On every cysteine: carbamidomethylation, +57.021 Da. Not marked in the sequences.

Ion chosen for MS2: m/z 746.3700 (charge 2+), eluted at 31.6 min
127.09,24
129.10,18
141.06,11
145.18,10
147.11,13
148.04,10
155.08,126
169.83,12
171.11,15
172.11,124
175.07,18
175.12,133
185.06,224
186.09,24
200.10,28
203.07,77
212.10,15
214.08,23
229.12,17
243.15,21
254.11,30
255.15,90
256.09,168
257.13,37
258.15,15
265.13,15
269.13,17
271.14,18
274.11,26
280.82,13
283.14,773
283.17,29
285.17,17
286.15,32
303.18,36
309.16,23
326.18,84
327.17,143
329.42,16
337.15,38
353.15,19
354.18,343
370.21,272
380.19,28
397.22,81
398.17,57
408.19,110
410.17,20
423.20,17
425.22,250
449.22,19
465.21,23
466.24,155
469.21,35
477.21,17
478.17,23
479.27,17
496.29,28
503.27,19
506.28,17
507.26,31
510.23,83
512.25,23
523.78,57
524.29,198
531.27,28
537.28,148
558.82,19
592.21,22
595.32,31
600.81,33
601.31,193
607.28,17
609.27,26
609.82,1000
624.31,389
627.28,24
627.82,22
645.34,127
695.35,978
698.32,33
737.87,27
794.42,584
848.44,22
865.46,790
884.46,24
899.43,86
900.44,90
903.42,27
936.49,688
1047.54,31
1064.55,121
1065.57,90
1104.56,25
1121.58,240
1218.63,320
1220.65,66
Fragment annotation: y1 +R = 175.12; y2 +Q = 303.18; y3 +Y = 466.24; y4 +A = 537.28; y5 +S = 624.31; y6 +A = 695.35; y7 +V = 794.42; y8 +A = 865.46; y9 +A = 936.49; y10 +Q = 1064.55; y11 +G = 1121.58; y12 +P = 1218.63; y12++ = 609.82; y13++ +A = 645.34; b2 +DS = 203.07; b3 +A = 274.11; b7 = 627.28; b8 +A = 698.32; y2-H2O = 285.17; y2-NH3 = 286.15; y3-NH3 = 449.22; y5-NH3 = 607.28; y10-NH3 = 1047.54; y10-H2O++ = 523.78; y11-NH3 = 1104.56; y12-H2O++ = 600.81; y12-NH3++ = 601.31; b2-H2O = 185.06; b3-H2O = 256.09; b4-H2O = 353.15; b5-H2O = 410.17; b7-H2O = 609.27; a2 = 175.07; internal-PG-CO = 127.09; internal-PG = 155.08; internal-AV = 171.11; internal-QA-CO = 172.11; internal-GQ = 186.09; internal-QA = 200.10; internal-GQA = 257.13; internal-VAS = 258.15; internal-QAA = 271.14; internal-PGQ = 283.14; internal-APGQ = 354.18; internal-QAAV = 370.21; internal-PGQAA = 425.22; internal-PGQAAV = 524.29
Putative peptide: DSAPGQAAVASAYQR
Est. probability: 99%
Runners-up: n/a
Calculated mass: 1490.7114 Da; Error: +9.4 ppm; Share of listed intensity explained: 83%; Protein match: Phenylethanolamine N-methyltransferase (PNMT, P11086); Residues the ladder does not order: D1-S2

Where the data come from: The sample comes from Homo sapiens. Precursors were fragmented using HCD.